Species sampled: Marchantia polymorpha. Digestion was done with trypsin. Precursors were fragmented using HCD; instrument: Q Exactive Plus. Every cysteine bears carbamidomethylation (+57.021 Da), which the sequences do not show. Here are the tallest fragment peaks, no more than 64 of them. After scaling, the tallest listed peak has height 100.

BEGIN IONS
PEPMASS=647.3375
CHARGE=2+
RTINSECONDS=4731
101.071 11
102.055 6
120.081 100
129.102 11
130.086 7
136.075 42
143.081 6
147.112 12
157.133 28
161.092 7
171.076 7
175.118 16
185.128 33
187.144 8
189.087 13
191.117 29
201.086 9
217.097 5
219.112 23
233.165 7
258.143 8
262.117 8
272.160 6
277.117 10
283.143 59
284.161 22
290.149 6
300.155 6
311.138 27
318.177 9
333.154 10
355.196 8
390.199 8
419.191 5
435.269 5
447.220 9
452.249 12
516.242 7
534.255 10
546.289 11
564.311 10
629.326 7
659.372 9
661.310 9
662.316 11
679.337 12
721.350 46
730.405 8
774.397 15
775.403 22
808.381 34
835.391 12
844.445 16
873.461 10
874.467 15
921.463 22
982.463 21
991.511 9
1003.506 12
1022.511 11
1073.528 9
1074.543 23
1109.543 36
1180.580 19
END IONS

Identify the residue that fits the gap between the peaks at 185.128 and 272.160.
They sit 87.032 apart, and that matches serine (S) (residue mass 87.032).

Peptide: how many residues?
A total of 11 residues.

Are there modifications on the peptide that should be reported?
Modifications to report: none.

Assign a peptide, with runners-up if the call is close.
IASTIEDEFLR, 0.99

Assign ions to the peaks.
immonium E 102.055, immonium F 120.081, a2 157.133, y1 175.118, b2 185.128, b3 272.160, b4-H2O 355.196, int. EFL 390.199, y3 435.269, y4 564.311, y5-NH3 662.316, y5 679.337, y6 808.381, y7 921.463, y8 1022.511, y9 1109.543, y10 1180.580

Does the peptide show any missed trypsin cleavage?
No site was missed.

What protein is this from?
RRM domain-containing protein (AXG93_1593s1700, A0A176WNL9), residues 284 to 294 (shared; other genes: 1).

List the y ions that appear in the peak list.
y1, y3, y4, y5, y6, y7, y8, y9 and y10.

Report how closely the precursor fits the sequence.
Error -0.6 ppm vs. calculated m/z 647.3379.